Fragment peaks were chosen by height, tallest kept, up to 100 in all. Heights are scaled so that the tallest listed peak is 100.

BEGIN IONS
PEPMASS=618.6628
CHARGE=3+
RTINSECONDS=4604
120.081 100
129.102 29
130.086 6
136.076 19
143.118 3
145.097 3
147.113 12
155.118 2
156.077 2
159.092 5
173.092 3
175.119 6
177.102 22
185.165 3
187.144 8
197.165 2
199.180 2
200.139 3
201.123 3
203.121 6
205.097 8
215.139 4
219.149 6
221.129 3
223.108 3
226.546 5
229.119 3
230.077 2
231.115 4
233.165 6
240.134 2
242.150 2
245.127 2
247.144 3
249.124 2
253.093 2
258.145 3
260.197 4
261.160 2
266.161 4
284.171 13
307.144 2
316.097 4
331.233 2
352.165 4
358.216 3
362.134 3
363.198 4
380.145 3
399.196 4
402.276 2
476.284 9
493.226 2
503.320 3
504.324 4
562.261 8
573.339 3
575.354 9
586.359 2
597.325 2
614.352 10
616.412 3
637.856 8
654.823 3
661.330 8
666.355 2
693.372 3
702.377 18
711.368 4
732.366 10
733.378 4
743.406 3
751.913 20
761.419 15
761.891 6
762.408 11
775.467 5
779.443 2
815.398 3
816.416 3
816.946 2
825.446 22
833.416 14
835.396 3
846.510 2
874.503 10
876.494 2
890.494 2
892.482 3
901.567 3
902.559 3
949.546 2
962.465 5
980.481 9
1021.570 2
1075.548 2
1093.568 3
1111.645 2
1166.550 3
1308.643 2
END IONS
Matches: {"KIADSVFLFTAVYDHK": "99%"}
Mods: none
Chemical formula: C88H132N20O24
Calculated monoisotopic mass: 1852.9723 Da
Measured neutral mass: 1852.967 Da
Assigned peaks:
ion	m/z
F immonium	120.081
y1-18	129.102
Y immonium	136.076
b7	761.419
y7	833.416
y2	284.171
y1	147.113
b8	874.503
b6	614.352
y6	732.366
y8	980.481
y4	562.261
b12-18^2+	637.856
y5	661.330
y1-17	130.086
internal VF-28	219.149
internal FL-28	233.165
y8-18	962.465
y2-18	266.161
y3	399.196
b7-18	743.406
b5^2+	258.145
y7-18	815.398
internal TA-28	145.097
y9	1093.568
internal TA	173.092
internal FT-28	221.129
internal VF	247.144
internal FL	261.160
a6	586.359
y9-18	1075.548
internal DH	253.093
a8	846.510
b9	1021.570
internal FT	249.124

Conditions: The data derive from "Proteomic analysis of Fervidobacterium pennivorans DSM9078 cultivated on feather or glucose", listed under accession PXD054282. The sample material stems from Fervidobacterium pennivorans DSM 9078. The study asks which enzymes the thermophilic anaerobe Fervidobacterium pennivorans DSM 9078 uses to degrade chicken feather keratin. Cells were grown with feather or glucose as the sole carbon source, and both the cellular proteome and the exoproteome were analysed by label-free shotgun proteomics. Sample details: strain: DSM 9078; genome: CP003260. Proteolytic enzyme: trypsin. Tandem mass spectra were obtained on Orbitrap Exploris 480.